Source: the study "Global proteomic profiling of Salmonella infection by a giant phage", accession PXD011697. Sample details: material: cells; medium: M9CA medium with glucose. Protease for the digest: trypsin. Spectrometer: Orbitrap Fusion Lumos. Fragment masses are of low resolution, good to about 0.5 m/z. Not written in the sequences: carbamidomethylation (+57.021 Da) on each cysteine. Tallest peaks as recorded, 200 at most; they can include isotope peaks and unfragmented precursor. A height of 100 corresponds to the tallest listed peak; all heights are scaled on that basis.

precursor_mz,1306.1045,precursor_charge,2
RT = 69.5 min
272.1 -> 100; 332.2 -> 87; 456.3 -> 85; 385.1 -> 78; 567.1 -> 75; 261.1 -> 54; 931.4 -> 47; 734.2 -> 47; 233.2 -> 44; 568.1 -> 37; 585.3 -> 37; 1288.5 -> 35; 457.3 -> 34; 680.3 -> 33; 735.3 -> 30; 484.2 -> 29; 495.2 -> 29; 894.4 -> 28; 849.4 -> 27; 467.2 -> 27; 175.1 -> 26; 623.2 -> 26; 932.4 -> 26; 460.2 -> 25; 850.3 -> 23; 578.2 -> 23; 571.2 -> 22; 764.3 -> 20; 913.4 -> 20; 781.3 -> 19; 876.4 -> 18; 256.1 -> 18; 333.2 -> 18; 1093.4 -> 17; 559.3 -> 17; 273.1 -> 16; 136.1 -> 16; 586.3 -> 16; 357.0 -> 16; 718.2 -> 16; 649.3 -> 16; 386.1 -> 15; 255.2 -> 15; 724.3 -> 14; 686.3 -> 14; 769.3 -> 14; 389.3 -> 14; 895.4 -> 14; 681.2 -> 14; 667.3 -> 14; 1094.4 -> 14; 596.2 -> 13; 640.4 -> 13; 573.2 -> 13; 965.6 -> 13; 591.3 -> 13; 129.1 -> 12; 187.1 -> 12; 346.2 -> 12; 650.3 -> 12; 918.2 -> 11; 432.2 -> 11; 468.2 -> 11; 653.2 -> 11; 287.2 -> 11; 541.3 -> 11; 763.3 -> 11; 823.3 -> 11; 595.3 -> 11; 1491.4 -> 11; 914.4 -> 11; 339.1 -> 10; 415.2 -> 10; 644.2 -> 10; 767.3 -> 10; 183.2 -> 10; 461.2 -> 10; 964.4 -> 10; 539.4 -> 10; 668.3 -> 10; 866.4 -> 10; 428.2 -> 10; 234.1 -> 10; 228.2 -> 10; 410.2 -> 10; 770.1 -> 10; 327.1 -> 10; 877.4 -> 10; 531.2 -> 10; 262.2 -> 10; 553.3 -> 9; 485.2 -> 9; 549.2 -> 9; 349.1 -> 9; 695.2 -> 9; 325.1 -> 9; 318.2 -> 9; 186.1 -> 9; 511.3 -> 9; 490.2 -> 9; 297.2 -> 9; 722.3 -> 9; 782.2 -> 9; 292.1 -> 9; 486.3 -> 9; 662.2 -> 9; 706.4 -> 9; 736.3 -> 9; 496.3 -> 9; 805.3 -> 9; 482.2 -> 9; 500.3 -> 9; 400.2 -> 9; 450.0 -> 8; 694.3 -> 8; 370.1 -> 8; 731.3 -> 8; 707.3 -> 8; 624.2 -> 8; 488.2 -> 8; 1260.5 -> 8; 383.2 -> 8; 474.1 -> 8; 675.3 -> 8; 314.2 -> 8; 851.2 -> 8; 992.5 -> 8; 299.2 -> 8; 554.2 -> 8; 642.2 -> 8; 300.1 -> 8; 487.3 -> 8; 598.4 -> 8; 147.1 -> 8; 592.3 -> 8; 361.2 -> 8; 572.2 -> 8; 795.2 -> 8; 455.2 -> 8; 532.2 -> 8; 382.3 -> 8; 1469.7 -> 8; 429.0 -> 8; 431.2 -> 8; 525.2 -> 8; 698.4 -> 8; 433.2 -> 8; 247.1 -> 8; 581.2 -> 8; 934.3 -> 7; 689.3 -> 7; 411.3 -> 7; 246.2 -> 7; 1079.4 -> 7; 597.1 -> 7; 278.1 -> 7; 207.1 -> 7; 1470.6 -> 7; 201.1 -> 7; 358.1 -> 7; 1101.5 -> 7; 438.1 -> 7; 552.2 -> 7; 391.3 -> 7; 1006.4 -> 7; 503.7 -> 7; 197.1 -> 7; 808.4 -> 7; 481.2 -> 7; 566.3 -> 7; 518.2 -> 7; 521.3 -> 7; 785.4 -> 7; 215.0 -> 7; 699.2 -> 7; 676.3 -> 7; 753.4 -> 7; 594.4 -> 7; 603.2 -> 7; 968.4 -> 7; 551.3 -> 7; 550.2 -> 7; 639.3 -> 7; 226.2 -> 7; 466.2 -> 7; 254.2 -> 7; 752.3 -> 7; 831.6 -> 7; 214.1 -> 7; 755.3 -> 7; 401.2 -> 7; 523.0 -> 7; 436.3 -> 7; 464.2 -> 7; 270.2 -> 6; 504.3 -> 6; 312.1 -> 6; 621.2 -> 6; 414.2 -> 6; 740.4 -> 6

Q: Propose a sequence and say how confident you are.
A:
- GAVPYAYTANLGQPDEDDYDAIPR [0.99]

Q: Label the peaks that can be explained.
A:
* 129.1 = b2
* 136.1 = immonium Y
* 175.1 = y1
* 228.2 = b3
* 254.2 = y2-18
* 272.1 = y2
* 325.1 = b4
* 385.1 = y3
* 386.1 = y3 isotope
* 456.3 = y4
* 457.3 = y4 isotope
* 460.2 = a5
* 488.2 = b5
* 531.2 = a6
* 541.3 = b6-18
* 553.3 = y5-18
* 559.3 = b6
* 571.2 = y5
* 572.2 = y5 isotope
* 694.3 = a7
* 722.3 = b7
* 734.2 = y6
* 805.3 = b8-18
* 823.3 = b8
* 849.4 = y7
* 866.4 = a9
* 876.4 = b9-18
* 877.4 = b9-18 isotope
* 894.4 = b9
* 895.4 = b9 isotope
* 964.4 = y8
* 1093.4 = y9
* 1094.4 = y9 isotope

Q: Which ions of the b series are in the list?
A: b2, b3, b4, b5, b6, b7, b8 and b9.

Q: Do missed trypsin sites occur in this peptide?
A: There are none.

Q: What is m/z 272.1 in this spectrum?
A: The ion y2 accounts for m/z 272.1: the last 2 residues (PR), charge 1+.